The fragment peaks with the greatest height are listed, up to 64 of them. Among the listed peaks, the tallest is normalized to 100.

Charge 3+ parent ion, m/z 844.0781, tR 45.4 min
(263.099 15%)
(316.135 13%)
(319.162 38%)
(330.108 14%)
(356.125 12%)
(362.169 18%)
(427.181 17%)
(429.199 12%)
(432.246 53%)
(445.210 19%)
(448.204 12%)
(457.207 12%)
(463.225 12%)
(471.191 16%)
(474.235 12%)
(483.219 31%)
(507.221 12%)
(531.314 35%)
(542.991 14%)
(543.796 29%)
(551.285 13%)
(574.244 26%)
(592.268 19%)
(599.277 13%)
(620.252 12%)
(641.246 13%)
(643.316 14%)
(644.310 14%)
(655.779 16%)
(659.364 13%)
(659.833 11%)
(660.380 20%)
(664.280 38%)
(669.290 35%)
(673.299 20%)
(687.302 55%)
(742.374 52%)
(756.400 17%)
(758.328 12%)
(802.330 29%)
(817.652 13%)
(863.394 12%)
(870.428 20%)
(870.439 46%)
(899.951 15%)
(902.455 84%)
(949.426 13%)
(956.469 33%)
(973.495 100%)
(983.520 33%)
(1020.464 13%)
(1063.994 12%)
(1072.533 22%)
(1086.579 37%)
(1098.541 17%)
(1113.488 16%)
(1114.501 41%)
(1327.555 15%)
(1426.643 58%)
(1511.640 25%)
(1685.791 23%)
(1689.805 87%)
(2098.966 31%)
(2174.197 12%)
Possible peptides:
- EASVNWDPVDMTVLANEQVIDGK - 0.99
Modifications: none | Chemical formula: C109H172N28O39S | Monoisotopic mass: 2529.2057 Da | Precursor mass error: +2.7 ppm | Intensity explained: 47% | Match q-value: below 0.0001 | Protein: Leucine--tRNA ligase (leuS, B8GW27) | Protein positions: 153-175 | Organism: Caulobacter vibrioides | Order not shown by the fragments: E1-V4, N5-W6, P8-D10, M11-V13, N16-E17, D21-K23
Fragment assignments: y3 = 319.162, DPVD internal = 427.181, y4 = 432.246, b5-H2O = 483.219, y5 = 531.314, y10^2 = 543.796, PVDMTV internal = 643.316, y6 = 659.364, b6-H2O = 669.290, b6 = 687.302, b7 = 802.330, y8 = 902.455, y9-NH3 = 956.469, y9 = 973.495, y19-NH3^2 = 1063.994, y19^2 = 1072.533, y10 = 1086.579, b10 = 1113.488, b12-H2O = 1327.555, b13-H2O = 1426.643, b19 = 2098.966

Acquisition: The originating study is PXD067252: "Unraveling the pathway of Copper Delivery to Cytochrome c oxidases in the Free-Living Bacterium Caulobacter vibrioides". Organism(s): Caulobacter vibrioides NA1000. The proteins underwent trypsin digestion. Recorded on timsTOF Pro.